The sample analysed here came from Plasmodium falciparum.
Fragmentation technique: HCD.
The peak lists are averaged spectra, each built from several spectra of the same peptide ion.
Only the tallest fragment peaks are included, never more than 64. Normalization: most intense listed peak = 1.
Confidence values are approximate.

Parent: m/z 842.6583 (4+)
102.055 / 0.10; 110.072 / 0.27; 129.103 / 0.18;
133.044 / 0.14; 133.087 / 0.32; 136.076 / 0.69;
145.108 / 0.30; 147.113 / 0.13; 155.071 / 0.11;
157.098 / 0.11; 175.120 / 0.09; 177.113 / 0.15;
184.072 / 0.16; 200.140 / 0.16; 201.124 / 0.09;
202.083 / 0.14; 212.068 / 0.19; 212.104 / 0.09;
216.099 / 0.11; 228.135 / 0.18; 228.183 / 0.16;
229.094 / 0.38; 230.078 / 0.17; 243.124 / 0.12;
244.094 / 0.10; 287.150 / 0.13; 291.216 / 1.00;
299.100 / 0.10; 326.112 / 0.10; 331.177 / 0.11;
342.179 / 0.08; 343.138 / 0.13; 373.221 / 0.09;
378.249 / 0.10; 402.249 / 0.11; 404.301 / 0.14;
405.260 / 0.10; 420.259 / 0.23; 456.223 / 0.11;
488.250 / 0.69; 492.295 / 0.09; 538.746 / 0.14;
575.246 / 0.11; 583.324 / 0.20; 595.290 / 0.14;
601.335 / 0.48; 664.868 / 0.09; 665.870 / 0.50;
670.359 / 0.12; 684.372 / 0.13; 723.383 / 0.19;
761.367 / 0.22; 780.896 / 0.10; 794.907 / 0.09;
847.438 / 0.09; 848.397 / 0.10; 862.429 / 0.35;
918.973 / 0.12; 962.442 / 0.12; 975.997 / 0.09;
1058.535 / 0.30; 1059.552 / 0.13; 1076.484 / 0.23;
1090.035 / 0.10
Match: [+144.1021]-IDDIC[+57.0215]SNNINNNIYDDK[+144.1021]PNYTYEK[+144.1021]
How sure: secure, 99%
Also possible: -
Molecular formula: C137[13C]9H223N36[15N]3O50S | Calculated mass: 3366.6040 Da | Matched intensity: 68% | Order not shown by the fragments: I1-D2, P18-N19
Ion assignments:
102.055 → E immonium
133.044 → C(cam) immonium
136.076 → Y immonium
145.108 → whole tag
184.072 → int. SN-H2O
200.140 → int. NI-CO
202.083 → int. SN
212.104 → int. PN
228.135 → int. NI
229.094 → int. NN
291.216 → y1
342.179 → int. NNI
343.138 → int. NNN
373.221 → b2
402.249 → y2-H2O
420.259 → y2
456.223 → int. NNIN
488.250 → b3
583.324 → y3
601.335 → b4
665.870 → y8 2+
684.372 → y4
723.383 → y9 2+
761.367 → b5
780.896 → y10 2+
847.438 → y5
848.397 → b6
862.429 → y11 2+
918.973 → y12 2+
962.442 → b7
975.997 → y13 2+
1058.535 → y7
1059.552 → y7 13C
1076.484 → b8
1090.035 → y15 2+